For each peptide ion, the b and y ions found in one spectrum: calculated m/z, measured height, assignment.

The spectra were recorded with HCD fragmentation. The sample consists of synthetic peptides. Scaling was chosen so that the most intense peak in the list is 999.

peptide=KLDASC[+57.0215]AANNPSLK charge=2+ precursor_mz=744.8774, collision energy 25
147.113 / 207 [y(1)]; 242.186 / 178 [b(2)];
260.197 / 123 [y(2)]; 357.213 / 340 [b(3)];
428.250 / 157 [b(4)]; 444.282 / 603 [y(4)];
515.282 / 134 [b(5)]; 523.240 / 197 [b(10) 2+];
558.325 / 162 [y(5)]; 615.283 / 47 [b(12) 2+];
672.367 / 179 [y(6)]; 675.313 / 110 [b(6)];
680.830 / 83 [y(13) 2+]; 743.405 / 271 [y(7)];
746.350 / 108 [b(7)]; 814.442 / 210 [y(8)];
817.387 / 166 [b(8)]; 931.430 / 154 [b(9)];
974.472 / 364 [y(9)]; 1045.473 / 491 [b(10)];
1061.504 / 445 [y(10)]; 1132.542 / 441 [y(11)];
1229.558 / 195 [b(12)]; 1247.568 / 999 [y(12)];
1342.642 / 217 [b(13)]; 1360.653 / 500 [y(13)]

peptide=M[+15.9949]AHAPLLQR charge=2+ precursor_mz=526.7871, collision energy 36
175.119 / 109 [y(1)]; 303.178 / 23 [y(2)];
313.703 / 10 [y(5) 2+]; 356.139 / 174 [b(3)];
416.262 / 32 [y(3)]; 417.751 / 178 [y(7) 2+];
427.176 / 45 [b(4)]; 453.269 / 33 [y(8) 2+];
524.229 / 3 [b(5)]; 529.346 / 24 [y(4)];
626.398 / 999 [y(5)]; 637.313 / 20 [b(6)];
697.436 / 491 [y(6)]; 750.397 / 10 [b(7)];
834.494 / 134 [y(7)]; 905.532 / 33 [y(8)]

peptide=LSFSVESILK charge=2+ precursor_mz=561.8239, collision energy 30
147.113 / 223 [y(1)]; 201.123 / 510 [b(2)];
260.197 / 150 [y(2)]; 435.224 / 63 [b(4)];
460.313 / 82 [y(4)]; 461.766 / 431 [y(8) 2+];
589.356 / 278 [y(5)]; 688.424 / 313 [y(6)];
775.456 / 835 [y(7)]; 922.524 / 999 [y(8)];
1009.556 / 619 [y(9)]

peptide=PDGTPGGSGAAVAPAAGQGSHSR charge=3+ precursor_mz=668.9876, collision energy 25
175.119 / 10 [y(1)]; 200.109 / 3 [y(3) 2+];
213.087 / 69 [b(2)]; 243.625 / 1 [y(4) 2+];
262.151 / 23 [y(2)]; 270.108 / 45 [b(3)];
272.135 / 7 [y(5) 2+]; 336.165 / 9 [y(6) 2+];
364.675 / 35 [y(7) 2+]; 371.156 / 434 [b(4)];
400.194 / 49 [y(8) 2+]; 435.712 / 14 [y(9) 2+];
468.209 / 13 [b(5)]; 484.239 / 999 [y(10) 2+];
486.242 / 14 [y(4)]; 519.757 / 321 [y(11) 2+];
525.230 / 7 [b(6)]; 543.263 / 59 [y(5)];
569.292 / 31 [y(12) 2+]; 582.252 / 4 [b(7)];
604.810 / 16 [y(13) 2+]; 640.329 / 8 [y(14) 2+];
671.322 / 29 [y(6)]; 712.355 / 11 [y(16) 2+];
726.305 / 8 [b(9)]; 728.343 / 116 [y(7)];
740.866 / 13 [y(17) 2+]; 769.377 / 20 [y(18) 2+];
797.342 / 26 [b(10)]; 799.381 / 59 [y(8)];
817.903 / 595 [y(19) 2+]; 868.380 / 118 [b(11)];
870.418 / 41 [y(9)]; 872.406 / 8 [b(21) 2+];
896.938 / 31 [y(21) 2+]; 915.922 / 3 [b(22) 2+];
954.451 / 15 [y(22) 2+]; 967.448 / 364 [b(12)];
967.470 / 364 [y(10)]; 1038.485 / 165 [b(13)];
1038.508 / 165 [y(11)]; 1137.576 / 11 [y(12)];
1206.575 / 6 [b(15)]; 1208.613 / 5 [y(13)];
1277.612 / 3 [b(16)]; 1279.650 / 2 [y(14)];
1334.634 / 2 [b(17)]